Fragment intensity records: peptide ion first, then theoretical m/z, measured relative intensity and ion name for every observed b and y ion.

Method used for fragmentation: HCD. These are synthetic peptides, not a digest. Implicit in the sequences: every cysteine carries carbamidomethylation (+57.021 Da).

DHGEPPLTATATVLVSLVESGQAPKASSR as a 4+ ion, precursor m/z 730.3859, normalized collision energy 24
[
175.119[21] "y1"
253.093[42] "b2"
317.135[21] "b6^2+"
358.706[42] "y7^2+"
424.201[63] "b8^2+"
439.157[105] "b4"
451.246[74] "y9^2+"
459.719[42] "b9^2+"
494.762[126] "y10^2+"
510.243[179] "b10^2+"
536.210[32] "b5"
543.637[21] "y16^3+"
545.762[74] "b11^2+"
559.283[179] "y11^2+"
596.286[242] "b12^2+"
608.818[537] "y12^2+"
645.368[63] "y6"
645.820[126] "b13^2+"
665.360[432] "y13^2+"
702.362[326] "b14^2+"
708.876[832] "y14^2+"
716.405[105] "y7"
725.066[32] "y22^3+"
746.347[116] "b7"
751.896[147] "b15^2+"
758.410[937] "y15^2+"
795.412[74] "b16^2+"
814.952[1000] "y16^2+"
827.462[21] "y25^3+"
844.464[84] "y8"
847.394[74] "b8"
864.486[316] "y17^2+"
889.484[32] "y27^3+"
901.485[74] "y9"
915.010[526] "y18^2+"
918.432[116] "b9"
950.529[126] "y19^2+"
966.010[21] "b19^2+"
988.517[21] "y10"
1001.052[126] "y20^2+"
1009.526[32] "b20^2+"
1036.571[42] "y21^2+"
1090.516[63] "b11"
1191.564[21] "b12"
1290.632[32] "b13"
]

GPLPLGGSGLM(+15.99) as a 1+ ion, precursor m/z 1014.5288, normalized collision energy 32
[
155.081[160] "b2"
166.053[260] "y1"
268.166[330] "b3"
279.137[120] "y2"
336.159[110] "y3"
365.218[140] "b4"
423.191[130] "y4"
478.302[120] "b5"
480.212[80] "y5"
535.324[120] "b6"
537.234[290] "y6"
592.345[110] "b7"
650.318[60] "y7"
679.377[80] "b8"
736.399[70] "b9"
747.371[1000] "y8"
849.483[80] "b10"
860.455[30] "y9"
]

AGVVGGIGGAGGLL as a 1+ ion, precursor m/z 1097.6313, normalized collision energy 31
[
228.134[590] "b3"
245.186[120] "y2"
327.203[500] "b4"
384.224[370] "b5"
441.246[1000] "b6"
487.287[270] "y6"
544.309[720] "y7"
554.330[560] "b7"
657.393[340] "y8"
668.373[310] "b9"
714.414[230] "y9"
739.410[520] "b10"
771.436[380] "y10"
853.453[240] "b12"
966.537[420] "b13"
]

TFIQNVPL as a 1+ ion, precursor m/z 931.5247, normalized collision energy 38
[
229.155[310] "y2"
249.123[1000] "b2"
362.207[190] "b3"
490.266[70] "b4"
604.309[50] "b5"
703.377[20] "b6"
]

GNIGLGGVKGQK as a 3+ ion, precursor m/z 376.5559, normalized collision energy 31
[
147.113[250] "y1"
172.072[530] "b2"
275.171[20] "y2"
280.182[10] "y5^2+"
285.156[50] "b3"
308.692[80] "y6^2+"
332.193[290] "y3"
337.203[570] "y7^2+"
393.745[340] "y8^2+"
422.256[640] "y9^2+"
460.288[220] "y4"
478.798[60] "y10^2+"
559.356[60] "y5"
616.378[160] "y6"
673.399[1000] "y7"
786.483[40] "y8"
843.505[140] "y9"
]